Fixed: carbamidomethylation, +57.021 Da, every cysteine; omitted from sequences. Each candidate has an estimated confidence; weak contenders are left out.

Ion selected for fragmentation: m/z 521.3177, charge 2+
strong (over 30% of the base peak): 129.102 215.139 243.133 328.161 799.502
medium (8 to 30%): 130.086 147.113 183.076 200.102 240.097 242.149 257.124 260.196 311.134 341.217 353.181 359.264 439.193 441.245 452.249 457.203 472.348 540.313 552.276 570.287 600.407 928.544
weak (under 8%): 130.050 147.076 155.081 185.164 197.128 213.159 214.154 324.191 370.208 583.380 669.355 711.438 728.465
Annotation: 129.10 -> y1-H2O, 130.09 -> y1-NH3, 147.11 -> y1, 185.16 -> int(IV-CO), 200.10 -> int(AQ), 213.16 -> int(IV), 214.15 -> int(QI-CO), 215.14 -> a2, 242.15 -> int(QI), 243.13 -> b2, 257.12 -> int(QQ), 260.20 -> y2, 328.16 -> int(AQQ), 341.22 -> int(QIV), 359.26 -> y3, 370.21 -> int(QQI), 441.25 -> int(AQQI), 457.20 -> int(EAQQ), 472.35 -> y4, 552.28 -> b5-H2O, 570.29 -> b5, 583.38 -> y5-NH3, 600.41 -> y5, 711.44 -> y6-NH3, 728.47 -> y6, 799.50 -> y7, 928.54 -> y8
ID: IEAQQIVLK (confidence 99%)
Modified residues: none
Monoisotopic mass: 1040.6230 Da
Protein: Peptidyl-prolyl cis-trans isomerase ppiD (psrA, Q1Q5X6)
Order not fixed by the main ion series: none

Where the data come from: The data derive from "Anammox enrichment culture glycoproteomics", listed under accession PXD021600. Organisms in this study: Candidatus Kuenenia stuttgartensis and Candidatus Brocadia sapporoensis. Bead-beating lysis, TCA precipitation, reduction/alkylation, trypsin digestion, HLB desalting, optional ZIC glycopeptide enrichment or in-gel digestion; nanoLC C18 on Q Exactive Plus, DDA top10 (MS2 17K or 140K resolution). Sample conditions: material: enrichment culture biomass. For digestion, trypsin was used. MS/MS fragmentation: HCD.